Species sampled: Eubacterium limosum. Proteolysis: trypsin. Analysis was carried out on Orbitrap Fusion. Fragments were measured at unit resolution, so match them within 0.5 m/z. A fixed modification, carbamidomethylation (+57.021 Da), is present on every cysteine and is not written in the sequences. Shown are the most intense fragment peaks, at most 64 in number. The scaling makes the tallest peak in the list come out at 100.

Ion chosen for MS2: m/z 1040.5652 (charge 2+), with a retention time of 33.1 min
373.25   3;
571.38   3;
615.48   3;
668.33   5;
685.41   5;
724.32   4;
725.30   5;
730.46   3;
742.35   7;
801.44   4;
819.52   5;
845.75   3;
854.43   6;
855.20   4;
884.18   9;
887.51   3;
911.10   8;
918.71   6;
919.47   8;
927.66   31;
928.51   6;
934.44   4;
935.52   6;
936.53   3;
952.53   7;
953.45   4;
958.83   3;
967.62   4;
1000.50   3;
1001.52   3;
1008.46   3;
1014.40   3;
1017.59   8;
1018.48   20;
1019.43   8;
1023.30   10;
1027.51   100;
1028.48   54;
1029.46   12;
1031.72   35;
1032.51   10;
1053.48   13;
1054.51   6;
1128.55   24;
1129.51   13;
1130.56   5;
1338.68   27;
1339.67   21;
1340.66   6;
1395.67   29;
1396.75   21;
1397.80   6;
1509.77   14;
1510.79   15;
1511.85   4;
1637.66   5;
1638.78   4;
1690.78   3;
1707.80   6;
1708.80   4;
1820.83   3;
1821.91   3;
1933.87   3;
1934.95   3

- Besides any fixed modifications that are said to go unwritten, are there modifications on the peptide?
  No, there is none to report.

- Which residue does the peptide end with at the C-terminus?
  Lysine, symbol K.

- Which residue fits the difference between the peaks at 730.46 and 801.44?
  Taking the difference yields 70.98, in agreement with alanine (A), residue mass 71.04.

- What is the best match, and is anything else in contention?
  IISEGANGPLTPEADEILIK - very strong

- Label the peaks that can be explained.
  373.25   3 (y3);
571.38   3 (b6);
615.48   3 (y5);
668.33   5 (b7-NH3);
685.41   5 (b7);
724.32   4 (b8-H2O);
725.30   5 (b8-NH3);
730.46   3 (y6);
742.35   7 (b8);
801.44   4 (y7);
819.52   5 (y16^2+);
845.75   3 (none);
854.43   6 (none);
855.20   4 (none);
884.18   9 (y17^2+);
887.51   3 (none);
911.10   8 (none);
918.71   6 (none);
919.47   8 (none);
927.66   31 (y18^2+);
928.51   6 (none);
934.44   4 (b10-H2O);
935.52   6 (b10-NH3);
936.53   3 (b10-NH3 iso1);
952.53   7 (b10);
953.45   4 (b10 iso1);
958.83   3 (none);
967.62   4 (none);
1000.50   3 (none);
1001.52   3 (none);
1008.46   3 (none);
1014.40   3 (none);
1017.59   8 (none);
1018.48   20 (none);
1019.43   8 (none);
1023.30   10 (none);
1027.51   100 (y9);
1028.48   54 (y9 iso1);
1029.46   12 (none);
1031.72   35 (precursor-H2O^2+);
1032.51   10 (none);
1053.48   13 (b11);
1054.51   6 (b11 iso1);
1128.55   24 (y10);
1129.51   13 (y10 iso1);
1130.56   5 (none);
1338.68   27 (y12);
1339.67   21 (y12 iso1);
1340.66   6 (none);
1395.67   29 (y13);
1396.75   21 (y13 iso1);
1397.80   6 (none);
1509.77   14 (y14);
1510.79   15 (y14 iso1);
1511.85   4 (none);
1637.66   5 (none);
1638.78   4 (none);
1690.78   3 (b17-NH3);
1707.80   6 (b17);
1708.80   4 (b17 iso1);
1820.83   3 (b18);
1821.91   3 (b18 iso1);
1933.87   3 (b19);
1934.95   3 (b19 iso1)

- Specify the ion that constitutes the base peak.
  The peak at m/z 1027.51 belongs to y9, i.e. the last 9 residues (PEADEILIK), charge 1+.

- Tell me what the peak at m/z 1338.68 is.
  At m/z 1338.68 the ion is y12, which denotes the last 12 residues (PLTPEADEILIK), charge 1+.